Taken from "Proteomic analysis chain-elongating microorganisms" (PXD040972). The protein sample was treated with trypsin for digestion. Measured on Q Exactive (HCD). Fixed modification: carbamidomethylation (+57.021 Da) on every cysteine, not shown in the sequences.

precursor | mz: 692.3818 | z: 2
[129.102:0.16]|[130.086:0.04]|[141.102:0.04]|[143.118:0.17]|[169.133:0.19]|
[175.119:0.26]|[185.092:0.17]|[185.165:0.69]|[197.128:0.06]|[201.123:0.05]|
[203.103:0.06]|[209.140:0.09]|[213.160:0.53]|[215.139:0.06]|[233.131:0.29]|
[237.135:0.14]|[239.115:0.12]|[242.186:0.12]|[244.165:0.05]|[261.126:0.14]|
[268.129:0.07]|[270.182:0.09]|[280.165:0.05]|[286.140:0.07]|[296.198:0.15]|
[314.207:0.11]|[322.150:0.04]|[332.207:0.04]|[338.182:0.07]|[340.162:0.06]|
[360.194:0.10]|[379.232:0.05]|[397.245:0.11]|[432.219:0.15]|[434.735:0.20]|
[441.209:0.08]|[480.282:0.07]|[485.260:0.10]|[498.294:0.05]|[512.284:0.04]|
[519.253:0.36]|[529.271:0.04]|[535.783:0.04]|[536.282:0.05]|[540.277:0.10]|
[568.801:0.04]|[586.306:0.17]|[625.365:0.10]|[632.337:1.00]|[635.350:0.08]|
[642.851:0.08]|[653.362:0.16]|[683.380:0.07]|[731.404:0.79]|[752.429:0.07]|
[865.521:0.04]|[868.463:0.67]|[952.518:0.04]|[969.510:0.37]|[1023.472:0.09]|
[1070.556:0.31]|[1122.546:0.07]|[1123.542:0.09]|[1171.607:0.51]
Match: VLTTTHVLSGAER [secure, 99%]
Modifications: none
Formula: C59H102N18O20
Intensity explained: 79%
Backbone bonds with an ion: 10 of 12
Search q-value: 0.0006
Precursor neutral mass: 1382.749 Da
Stretches of unproven order: G10-E12
Matched peaks:
632.337  y6
731.404  y7
185.165  a2
868.463  y8
213.160  b2
1171.607  y11
969.510  y9
519.253  y5
1070.556  y10
175.119  y1
434.735  y8++
586.306  y11++
185.092  internal TT-H2O
653.362  b6
296.198  b3-H2O
432.219  y4
237.135  internal HV
239.115  internal TH
397.245  b4-H2O
314.207  b3
625.365  a6
485.260  y9++
209.140  internal HV-CO
441.209  internal TTTH
635.350  b6-H2O
642.851  y12++
338.182  internal THV
683.380  parent-H2O++
752.429  b7
340.162  internal TTH
197.128  internal LT-H2O
203.103  internal TT
215.139  internal LT
536.282  y10++ M+1
498.294  b5-H2O
201.123  internal LS
535.783  y10++
865.521  b8
322.150  internal TTH-H2O